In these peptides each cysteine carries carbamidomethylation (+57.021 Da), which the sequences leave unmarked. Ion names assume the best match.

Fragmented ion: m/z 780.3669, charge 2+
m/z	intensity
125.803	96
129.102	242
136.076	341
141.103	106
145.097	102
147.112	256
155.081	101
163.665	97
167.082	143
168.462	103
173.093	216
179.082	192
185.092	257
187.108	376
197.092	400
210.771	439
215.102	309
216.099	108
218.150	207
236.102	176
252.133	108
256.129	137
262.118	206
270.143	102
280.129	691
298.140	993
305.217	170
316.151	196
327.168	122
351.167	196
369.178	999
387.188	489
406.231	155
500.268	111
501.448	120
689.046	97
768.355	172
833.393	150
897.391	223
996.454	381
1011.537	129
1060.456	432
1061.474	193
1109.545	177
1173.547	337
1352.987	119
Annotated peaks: 147.112 = y(1) +K, 218.150 = y(2) +A, 406.231 = y(4) +ST, 768.355 = y(7) +SM[Oxidation]Q, 897.391 = y(8) +E, 1060.456 = y(9) +Y, 1173.547 = y(10) +L, 215.102 = b(2) +[Acetyl]-AT, 316.151 = b(3) +T, 387.188 = b(4) +A, 500.268 = b(5) +L, 129.102 = y(1)-H2O, 833.393 = y(8)-CH4SO, 1109.545 = y(10)-CH4SO, 197.092 = b(2)-H2O, 298.140 = b(3)-H2O, 369.178 = b(4)-H2O, 187.108 = a(2), 145.097 = int(TA-CO), 155.081 = int(TA-H2O), 173.093 = int(TA), 216.099 = int(QS), 136.076 = imm. Y
Peptide: [Acetyl]-ATTALYESM[Oxidation]QSTAK
Conf.: probable, 90%
Mods: acetylation on the N-terminus and oxidation on M9; Chemical formula: C65H106N16O26S; Monoisotopic mass: 1558.7185 Da; Precursor mass error: +0.5 ppm; Explained intensity: 62%; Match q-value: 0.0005; Neutral mass: 1558.719 Da; Residues whose order the peaks leave open: A1-T2, S8-Q10, S11-T12

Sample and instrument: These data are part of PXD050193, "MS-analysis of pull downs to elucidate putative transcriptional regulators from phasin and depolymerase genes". In terms of species, the sample is from Cupriavidus necator H16. Promoter pull-down assays with crude protein extracts of a Ralstonia eutropha (Cupriavidus necator) H16-derived PHA copolymer-producing strain were used to find putative transcriptional regulators of the phasin gene phaP1 and the depolymerase genes phaZ3 and phaZ5. Extracts came from the growth phase (24 h, basal PHA) and the PHA-accumulation phase (72 h) on canola oil. Sample details: strain: Re2058/pCB113 (derived from H16); material: promoter pull-down eluate from crude protein extract; medium: mineral salts medium with canola oil and urea; treatment: promoter DNA pull-down. Enzyme used for proteolysis: trypsin. Data were collected on Q Exactive HF. These are deconvoluted peaks, so an ion of higher charge, the precursor included, can appear at its 1+ m/z.